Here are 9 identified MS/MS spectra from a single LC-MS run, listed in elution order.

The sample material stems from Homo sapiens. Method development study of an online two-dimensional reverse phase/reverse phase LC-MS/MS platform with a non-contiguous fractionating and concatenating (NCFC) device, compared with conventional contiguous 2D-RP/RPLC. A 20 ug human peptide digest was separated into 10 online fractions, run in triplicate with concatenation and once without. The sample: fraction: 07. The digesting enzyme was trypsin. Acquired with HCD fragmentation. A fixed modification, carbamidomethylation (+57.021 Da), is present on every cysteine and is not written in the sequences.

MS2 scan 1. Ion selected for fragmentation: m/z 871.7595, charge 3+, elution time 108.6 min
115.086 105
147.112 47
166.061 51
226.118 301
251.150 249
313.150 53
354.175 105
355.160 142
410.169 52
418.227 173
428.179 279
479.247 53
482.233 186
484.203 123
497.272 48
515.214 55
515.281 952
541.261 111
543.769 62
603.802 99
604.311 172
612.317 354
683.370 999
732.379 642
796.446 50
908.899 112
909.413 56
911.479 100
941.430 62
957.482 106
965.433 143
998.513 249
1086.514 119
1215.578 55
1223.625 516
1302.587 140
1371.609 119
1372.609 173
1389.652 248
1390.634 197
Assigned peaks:
y1: 147.112
y4: 418.227
y5: 515.281
y7: 683.370
y8: 796.446
y9: 911.479
y10: 998.513
y12: 1223.625
y12++: 612.317
b2: 251.150
b5: 604.311
b6: 732.379
b8: 957.482
b8++: 479.247
b9: 1086.514
b9++: 543.769
b10: 1215.578
b11: 1302.587
b12: 1389.652
b16++: 908.899
b17++: 965.433
y5-H2O: 497.272
y12-NH3++: 603.802
b12-H2O: 1371.609
b12-NH3: 1372.609
int. PQ: 226.118
int. SPQ: 313.150
int. PQQ: 354.175
int. PQE: 355.160
int. PQSD: 428.179
int. PQQQ: 482.233
int. PQEE: 484.203
int. PQSDI: 541.261
Best candidate: IHPQQQPQEESSPQSDIPAPPSSK isolated at M+1
Conf.: 90%
Alternatives: none close
Backbone bonds with an ion: 15 of 23
Organism: Homo sapiens
Measured neutral mass: 2612.257 Da (M+1 peak)

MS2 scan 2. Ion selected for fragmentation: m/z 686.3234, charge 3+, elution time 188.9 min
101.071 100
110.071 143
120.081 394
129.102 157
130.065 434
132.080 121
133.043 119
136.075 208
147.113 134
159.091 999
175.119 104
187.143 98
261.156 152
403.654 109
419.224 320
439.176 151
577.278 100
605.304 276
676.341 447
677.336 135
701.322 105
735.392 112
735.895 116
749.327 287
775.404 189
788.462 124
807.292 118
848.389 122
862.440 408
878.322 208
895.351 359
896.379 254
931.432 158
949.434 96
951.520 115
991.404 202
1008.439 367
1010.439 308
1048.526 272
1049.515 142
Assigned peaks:
y1: 147.113
y2: 261.156
y4: 419.224
y5: 605.304
y6: 676.341
y7: 775.404
y8: 862.440
y9: 1048.526
b8: 895.351
b9: 1008.439
y1-H2O: 129.102
b7-NH3: 807.292
b7-H2O++: 403.654
b8-NH3: 878.322
b8-H2O++: 439.176
b9-NH3: 991.404
a1: 101.071
imm. H: 110.071
imm. W: 159.091
Best candidate: QEQAHDDAIWSVAWGTNK isolated at M+1
Conf.: 90%
Alternatives: none close
Backbone bonds with an ion: 9 of 17
Organism: Homo sapiens
Measured neutral mass: 2055.948 Da (M+1 peak)

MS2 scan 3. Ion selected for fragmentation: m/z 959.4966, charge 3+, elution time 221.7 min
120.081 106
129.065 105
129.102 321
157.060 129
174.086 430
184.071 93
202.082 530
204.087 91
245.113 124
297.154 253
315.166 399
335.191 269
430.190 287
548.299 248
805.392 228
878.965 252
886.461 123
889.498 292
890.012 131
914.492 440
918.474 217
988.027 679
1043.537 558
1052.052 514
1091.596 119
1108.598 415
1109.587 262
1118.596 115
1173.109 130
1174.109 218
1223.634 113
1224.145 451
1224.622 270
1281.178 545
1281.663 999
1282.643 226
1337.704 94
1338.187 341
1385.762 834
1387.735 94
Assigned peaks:
y3: 335.191
y5: 548.299
y7: 805.392
y8: 918.474
y10: 1118.596
y13: 1385.762
y16++: 878.965
y17++: 914.492
y18++: 988.027
y19++: 1052.052
y20++: 1108.598
y21++: 1173.109
y22++: 1223.634
y23++: 1281.178
y24++: 1337.704
b2: 202.082
b3: 315.166
b4: 430.190
y1-H2O: 129.102
y19-NH3++: 1043.537
b2-H2O: 184.071
b3-H2O: 297.154
a2: 174.086
imm. F: 120.081
y22++ M+1: 1224.145
Best candidate: NSLDTELQFAENKPGLSLLQENVSTK isolated at M+1
Conf.: 90%
Alternatives: none close
Backbone bonds with an ion: 15 of 25
Organism: Homo sapiens
Measured neutral mass: 2875.468 Da (M+1 peak)

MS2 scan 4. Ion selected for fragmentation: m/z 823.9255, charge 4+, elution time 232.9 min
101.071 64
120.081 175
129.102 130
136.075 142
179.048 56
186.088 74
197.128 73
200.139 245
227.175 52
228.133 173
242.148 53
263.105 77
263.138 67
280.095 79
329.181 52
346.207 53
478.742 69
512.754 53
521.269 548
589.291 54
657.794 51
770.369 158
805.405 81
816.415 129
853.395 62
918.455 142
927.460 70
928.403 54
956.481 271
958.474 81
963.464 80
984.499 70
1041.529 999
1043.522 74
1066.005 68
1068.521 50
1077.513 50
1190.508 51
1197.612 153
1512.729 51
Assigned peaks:
y3: 346.207
y5: 589.291
y7: 816.415
y9: 1041.529
y9++: 521.269
y11: 1197.612
b2: 228.133
b3: 329.181
b16++: 927.460
y1-H2O: 129.102
y9-NH3++: 512.754
b16-H2O++: 918.455
a2: 200.139
int. QG: 186.088
int. VP: 197.128
int. LL: 227.175
int. QL: 242.148
imm. Q: 101.071
Best candidate: NLTQQLQTTCHTLLSNIQGVPQNIQDQAK isolated at M+1
Conf.: 90%
Alternatives: none close
Backbone bonds with an ion: 8 of 28
Organism: Homo sapiens
Measured neutral mass: 3291.673 Da (M+1 peak)

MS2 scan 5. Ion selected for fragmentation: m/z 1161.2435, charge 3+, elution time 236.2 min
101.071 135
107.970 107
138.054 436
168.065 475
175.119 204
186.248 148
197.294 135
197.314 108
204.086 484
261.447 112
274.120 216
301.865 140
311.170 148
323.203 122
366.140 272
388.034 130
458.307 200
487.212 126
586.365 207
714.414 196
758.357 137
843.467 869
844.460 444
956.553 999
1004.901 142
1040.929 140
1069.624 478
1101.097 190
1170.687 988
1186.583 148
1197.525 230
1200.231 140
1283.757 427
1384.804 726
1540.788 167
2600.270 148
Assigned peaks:
y1: 175.119
y4: 458.307
y5: 586.365
y6: 714.414
y7: 843.467
y8: 956.553
y9: 1069.624
y10: 1170.687
y11: 1283.757
y12: 1384.804
b2: 274.120
b22-H2O++: 1197.525
imm. Q: 101.071
Best candidate: LCQPEGIHICDGTEAENTATLTLLEQQGLIR isolated at M+1
Conf.: 90%
Alternatives: none close
Backbone bonds with an ion: 11 of 30
Organism: Homo sapiens
Measured neutral mass: 3480.709 Da (M+1 peak)

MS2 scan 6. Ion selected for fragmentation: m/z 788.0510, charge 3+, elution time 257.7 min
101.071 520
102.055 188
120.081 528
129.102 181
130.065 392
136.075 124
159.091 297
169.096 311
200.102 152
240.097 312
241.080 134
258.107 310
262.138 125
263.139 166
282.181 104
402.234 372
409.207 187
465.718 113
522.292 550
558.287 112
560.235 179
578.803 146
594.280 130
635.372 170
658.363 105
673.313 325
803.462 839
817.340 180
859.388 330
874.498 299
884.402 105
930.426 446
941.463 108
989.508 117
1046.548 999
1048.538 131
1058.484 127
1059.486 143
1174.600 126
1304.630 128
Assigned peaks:
y2: 262.138
y3: 409.207
y4: 522.292
y5: 635.372
y7: 803.462
y7++: 402.234
y8: 874.498
y9: 989.508
y10: 1046.548
y11: 1174.600
b5: 558.287
b6: 673.313
b7: 859.388
b8: 930.426
b9: 1058.484
y1-H2O: 129.102
y11-H2O++: 578.803
int. AP: 169.096
int. AQ: 200.102
int. QE-H2O: 240.097
int. QE: 258.107
int. PAI: 282.181
int. PEFAD: 560.235
imm. Q: 101.071
imm. E: 102.055
imm. F: 120.081
imm. W: 159.091
b9 M+1: 1059.486
Best candidate: LPEFADWAQEQGDAPAILFDK isolated at M+1
Conf.: 90%
Alternatives: none close
Backbone bonds with an ion: 14 of 20
Organism: Homo sapiens
Measured neutral mass: 2361.131 Da (M+1 peak)

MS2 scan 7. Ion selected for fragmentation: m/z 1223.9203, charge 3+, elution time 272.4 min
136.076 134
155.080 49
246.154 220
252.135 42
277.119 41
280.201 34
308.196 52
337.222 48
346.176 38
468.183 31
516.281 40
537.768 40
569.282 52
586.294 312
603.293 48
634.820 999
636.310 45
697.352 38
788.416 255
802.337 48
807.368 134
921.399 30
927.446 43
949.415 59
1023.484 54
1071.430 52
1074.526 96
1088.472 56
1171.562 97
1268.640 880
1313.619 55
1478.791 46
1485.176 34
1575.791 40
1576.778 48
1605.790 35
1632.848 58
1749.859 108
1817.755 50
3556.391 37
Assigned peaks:
y2: 246.154
y6: 636.310
y9: 807.368
y12: 1074.526
y12++: 537.768
y13: 1171.562
y13++: 586.294
y14: 1268.640
y14++: 634.820
y16: 1478.791
y17++: 788.416
y18: 1632.848
b10: 1088.472
b5-H2O: 468.183
int. GP: 155.080
int. GPP: 252.135
int. PPI: 308.196
int. PPFNF: 603.293
Best candidate: EANNGPPFNFPGNFGGSNAFGPPIPPPGLGGGAFGDAR isolated at M+1
Conf.: 85%
Alternatives: something unlisted [15%]
Backbone bonds with an ion: 10 of 37
Organism: Homo sapiens
Measured neutral mass: 3668.739 Da (M+1 peak)

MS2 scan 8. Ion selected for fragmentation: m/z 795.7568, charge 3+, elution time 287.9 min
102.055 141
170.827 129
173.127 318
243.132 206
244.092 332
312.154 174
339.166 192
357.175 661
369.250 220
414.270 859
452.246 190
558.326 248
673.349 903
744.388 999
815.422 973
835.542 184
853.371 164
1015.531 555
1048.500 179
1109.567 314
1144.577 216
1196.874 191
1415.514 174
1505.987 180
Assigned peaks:
y4: 414.270
y6: 558.326
y7: 673.349
y8: 744.388
y9: 815.422
y11: 1015.531
y12: 1144.577
b2: 244.092
b3: 357.175
b3-H2O: 339.166
b4-H2O: 452.246
b10-H2O: 1109.567
a1: 102.055
int. IE: 243.132
Best candidate: ENLILQETSVIESLAADGSPGLK isolated at M+1
Conf.: 90%
Alternatives: none close
Backbone bonds with an ion: 9 of 22
Organism: Homo sapiens
Measured neutral mass: 2384.249 Da (M+1 peak)

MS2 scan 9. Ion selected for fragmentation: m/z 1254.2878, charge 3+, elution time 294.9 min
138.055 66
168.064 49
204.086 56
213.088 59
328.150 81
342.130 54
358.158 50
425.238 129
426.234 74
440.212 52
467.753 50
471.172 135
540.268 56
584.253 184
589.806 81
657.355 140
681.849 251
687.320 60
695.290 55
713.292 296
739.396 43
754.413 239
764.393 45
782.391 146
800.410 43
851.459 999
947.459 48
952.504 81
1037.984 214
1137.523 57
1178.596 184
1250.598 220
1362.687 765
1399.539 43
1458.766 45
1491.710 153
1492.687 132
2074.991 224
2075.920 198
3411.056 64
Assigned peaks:
y7: 657.355
y8: 754.413
y9: 851.459
y9++: 426.234
y10: 952.504
y12: 1178.596
y12++: 589.806
y14: 1362.687
y14++: 681.849
y15: 1491.710
y20: 2074.991
y20++: 1037.984
b3: 358.158
b6: 687.320
b7: 800.410
b8: 947.459
y10-H2O++: 467.753
b7-H2O: 782.391
int. PD: 213.088
int. PET: 328.150
int. PDE: 342.130
int. PDLV: 425.238
int. LNPD: 440.212
int. PDEE: 471.172
int. PDEEI: 584.253
int. PDEEIE: 713.292
Best candidate: EIDLESIFSLNPDLVPDEEIEPSPETPPPPASSAK isolated at M+1
Conf.: 90%
Alternatives: none close
Backbone bonds with an ion: 12 of 34
Organism: Homo sapiens
Measured neutral mass: 3759.842 Da (M+1 peak)